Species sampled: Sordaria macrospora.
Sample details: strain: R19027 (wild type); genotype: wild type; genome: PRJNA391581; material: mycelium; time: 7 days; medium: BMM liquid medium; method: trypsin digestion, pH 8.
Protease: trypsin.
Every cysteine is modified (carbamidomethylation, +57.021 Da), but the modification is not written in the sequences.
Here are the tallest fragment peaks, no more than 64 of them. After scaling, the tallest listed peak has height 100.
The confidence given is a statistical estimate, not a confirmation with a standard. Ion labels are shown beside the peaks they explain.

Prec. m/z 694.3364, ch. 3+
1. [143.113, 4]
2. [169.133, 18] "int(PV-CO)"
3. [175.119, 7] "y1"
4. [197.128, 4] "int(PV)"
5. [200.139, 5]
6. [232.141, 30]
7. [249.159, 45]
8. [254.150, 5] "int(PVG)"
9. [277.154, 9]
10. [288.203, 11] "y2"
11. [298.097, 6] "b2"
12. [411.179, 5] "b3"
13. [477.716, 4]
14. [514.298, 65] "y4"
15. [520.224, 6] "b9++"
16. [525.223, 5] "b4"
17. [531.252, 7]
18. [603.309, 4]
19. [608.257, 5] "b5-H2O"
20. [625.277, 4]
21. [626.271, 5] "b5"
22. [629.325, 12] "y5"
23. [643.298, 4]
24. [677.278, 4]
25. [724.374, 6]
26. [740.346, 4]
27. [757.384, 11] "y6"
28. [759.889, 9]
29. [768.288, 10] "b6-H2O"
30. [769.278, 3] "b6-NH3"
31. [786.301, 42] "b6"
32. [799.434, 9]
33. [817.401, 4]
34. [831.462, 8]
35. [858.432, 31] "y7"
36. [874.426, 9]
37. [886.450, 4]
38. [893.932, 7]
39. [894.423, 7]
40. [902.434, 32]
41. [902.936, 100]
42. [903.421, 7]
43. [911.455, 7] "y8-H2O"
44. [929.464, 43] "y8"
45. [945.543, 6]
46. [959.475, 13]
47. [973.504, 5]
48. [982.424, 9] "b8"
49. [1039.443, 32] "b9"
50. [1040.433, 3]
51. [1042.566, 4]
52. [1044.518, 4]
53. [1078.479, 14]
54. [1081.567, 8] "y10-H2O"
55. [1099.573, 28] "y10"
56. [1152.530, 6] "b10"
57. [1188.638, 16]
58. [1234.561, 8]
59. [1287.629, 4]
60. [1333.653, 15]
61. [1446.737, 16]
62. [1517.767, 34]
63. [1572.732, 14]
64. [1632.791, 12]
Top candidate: CHLNTCPVGIATQDPELR (99%)
Modifications: only the fixed ones
Precursor mass error: +2.1 ppm
Matched intensity: 44%
Bond coverage: 14 of 17
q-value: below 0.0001
Protein: Glutamate synthase [NADH] (SMACR_02431, A0A8S8ZNE8)
Location: 1192-1209
Precursor neutral mass: 2079.987 Da
Likely interfering peptide: YLGNDALVRPGTYESPDGR (3+, m/z 694.01): 232.141 [y2], 277.154 [b2], 531.252 [y5], 1078.479 [y10], 1333.653 [y12], 1446.737 [y13], 1517.767 [y14], 1632.791 [y15]